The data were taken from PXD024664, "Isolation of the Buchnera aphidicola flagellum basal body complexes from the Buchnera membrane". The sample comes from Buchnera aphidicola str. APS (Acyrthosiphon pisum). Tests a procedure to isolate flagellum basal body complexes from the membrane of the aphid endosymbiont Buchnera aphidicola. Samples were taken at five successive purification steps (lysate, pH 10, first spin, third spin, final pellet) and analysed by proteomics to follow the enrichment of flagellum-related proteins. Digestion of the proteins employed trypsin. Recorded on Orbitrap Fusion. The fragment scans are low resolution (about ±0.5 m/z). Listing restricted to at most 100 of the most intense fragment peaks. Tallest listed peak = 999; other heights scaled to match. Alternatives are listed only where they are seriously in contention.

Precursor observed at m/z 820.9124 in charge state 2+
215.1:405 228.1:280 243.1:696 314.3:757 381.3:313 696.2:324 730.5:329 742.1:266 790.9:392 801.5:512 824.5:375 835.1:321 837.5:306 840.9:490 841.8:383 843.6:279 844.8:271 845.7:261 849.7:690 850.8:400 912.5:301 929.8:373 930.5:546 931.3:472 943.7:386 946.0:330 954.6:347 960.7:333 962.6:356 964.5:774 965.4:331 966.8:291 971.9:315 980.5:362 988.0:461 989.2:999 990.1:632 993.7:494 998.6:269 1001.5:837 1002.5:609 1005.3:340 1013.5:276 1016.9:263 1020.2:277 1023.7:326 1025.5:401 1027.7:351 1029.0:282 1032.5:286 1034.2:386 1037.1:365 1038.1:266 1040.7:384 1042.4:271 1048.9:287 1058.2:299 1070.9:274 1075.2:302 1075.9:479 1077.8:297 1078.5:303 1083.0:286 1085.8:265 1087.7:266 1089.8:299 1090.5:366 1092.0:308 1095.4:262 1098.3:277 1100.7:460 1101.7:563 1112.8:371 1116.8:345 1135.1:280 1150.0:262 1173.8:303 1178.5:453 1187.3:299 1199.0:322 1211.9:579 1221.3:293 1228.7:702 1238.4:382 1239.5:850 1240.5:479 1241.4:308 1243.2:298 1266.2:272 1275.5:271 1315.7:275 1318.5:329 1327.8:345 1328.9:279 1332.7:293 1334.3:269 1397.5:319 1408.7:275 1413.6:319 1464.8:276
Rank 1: ELAVQVAEAFSDFSK (confidence 99%)
PTMs: none
Elemental formula: C74H113N17O25
Precursor error: +0.5 ppm
Matched intensity: 18%
Cleavages seen: 9 of 14
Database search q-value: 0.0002
Precursor neutral mass: 1639.810 Da
Assignments: 215.1 a2; 243.1 b2; 314.3 b3; 381.3 y3; 730.5 y6; 801.5 y7; 930.5 y8; 1001.5 y9; 1002.5 y9 M+1; 1100.7 y10; 1228.7 y11; 1327.8 y12; 1328.9 y12 M+1